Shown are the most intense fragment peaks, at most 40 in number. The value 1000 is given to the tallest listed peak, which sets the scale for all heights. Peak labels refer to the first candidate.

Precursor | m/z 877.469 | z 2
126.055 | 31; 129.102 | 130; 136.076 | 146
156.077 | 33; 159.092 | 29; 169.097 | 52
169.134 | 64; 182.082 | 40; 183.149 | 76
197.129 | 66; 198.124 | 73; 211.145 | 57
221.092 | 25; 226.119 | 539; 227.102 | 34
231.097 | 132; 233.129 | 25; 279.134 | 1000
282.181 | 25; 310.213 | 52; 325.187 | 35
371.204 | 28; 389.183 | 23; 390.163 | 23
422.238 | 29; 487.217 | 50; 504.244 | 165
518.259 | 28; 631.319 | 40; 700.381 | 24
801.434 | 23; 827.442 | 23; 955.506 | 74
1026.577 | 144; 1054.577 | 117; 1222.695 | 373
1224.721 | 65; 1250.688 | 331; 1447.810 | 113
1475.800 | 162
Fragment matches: y1+ = 182.082, y2+ = 279.134, y4+ = 504.244, b3+ = 371.204, b5+ = 631.319, b7+ = 827.442, b8+ = 955.506, b9+ = 1054.577, b11+ = 1250.688, b13+ = 1475.800, y3-H2O+ = 389.183, y3-NH3+ = 390.163, y4-NH3+ = 487.217, a9+ = 1026.577, a11+ = 1222.695, a13+ = 1447.810, int. PV-CO = 169.134, int. PV = 197.129, int. PQ-CO = 198.124, int. PQ = 226.119, int. PVQ = 325.187, int. PVPQ = 422.238, Y immonium = 136.076
Call: VDRPYPVQVPVPQPY [0.99]
Mods: none; Elemental formula: C83H124N20O22; Intensity explained: 81%; Cleavages seen: 8 of 14; Neutral mass: 1752.923 Da; Residues the ladder does not order: V1-R3, P4-Y5, P6-V7, P10-V11, P12-Q13

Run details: Material from Hermetia illucens was analysed. Conditions of this sample: material: whole larvae; time: fifth-instar larvae, 24 h after challenge; treatment: untreated control; extract: 8 M urea lysate, ultrafiltration filtrate (peptides). Undigested sample; no protease applied. Mass spectrometer Q Exactive HF-X, fragmentation HCD.